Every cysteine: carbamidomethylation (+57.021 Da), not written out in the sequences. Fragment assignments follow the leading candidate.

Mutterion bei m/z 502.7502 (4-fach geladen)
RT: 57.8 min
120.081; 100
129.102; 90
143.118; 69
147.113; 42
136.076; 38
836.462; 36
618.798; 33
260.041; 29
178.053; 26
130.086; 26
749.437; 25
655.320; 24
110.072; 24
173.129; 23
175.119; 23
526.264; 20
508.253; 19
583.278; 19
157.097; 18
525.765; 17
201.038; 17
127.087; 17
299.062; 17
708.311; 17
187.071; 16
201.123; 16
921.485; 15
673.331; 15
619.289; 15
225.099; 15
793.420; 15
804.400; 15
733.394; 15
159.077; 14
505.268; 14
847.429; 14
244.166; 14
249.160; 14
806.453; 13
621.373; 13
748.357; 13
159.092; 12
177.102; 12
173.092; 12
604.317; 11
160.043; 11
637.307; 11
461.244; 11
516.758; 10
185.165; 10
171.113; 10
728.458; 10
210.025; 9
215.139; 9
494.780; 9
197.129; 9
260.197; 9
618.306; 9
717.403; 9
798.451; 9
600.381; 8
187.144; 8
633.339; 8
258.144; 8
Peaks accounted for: 147.113: y_1 +K; 749.437: y_6; 806.453: y_7 +G; 921.485: y_8 +N(deam); 461.244: y_8^2; 525.765: y_9^2 +E; 583.278: y_10^2 +D; 618.798: y_11^2 +A; 225.099: b_2 +SH; 526.264: b_5 +TVT; 673.331: b_6 +F; 129.102: y_1-H2O; 130.086: y_1-NH3; 516.758: y_9-H2O^2; 508.253: b_5-H2O; 655.320: b_6-H2O; 110.072: H immonium; 120.081: F immonium; 136.076: Y immonium
Top hit: SHTVTFVADEN(deam)GYRPSVK
Estimated confidence: confident
Not ruled out: n/a
PTMs: deamidation on N11 | Molecular formula: C88H134N24O30 | Calculated mass: 2006.9698 Da | Precursor mass error: +1.0 ppm | Bond coverage: 10 of 17 | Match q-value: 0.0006 | Species: Tenebrio molitor | Measured neutral mass: 2006.972 Da | Residues whose order the peaks leave open: S1-H2, T3-T5, Y13-V17

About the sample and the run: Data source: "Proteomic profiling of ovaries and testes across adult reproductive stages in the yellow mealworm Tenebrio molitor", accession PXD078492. The sample is from Tenebrio molitor. Sample details: material: ovary; time: 1 days post-eclosion. For digestion, trypsin was used. Precursors were fragmented using HCD; instrument: Q Exactive HF.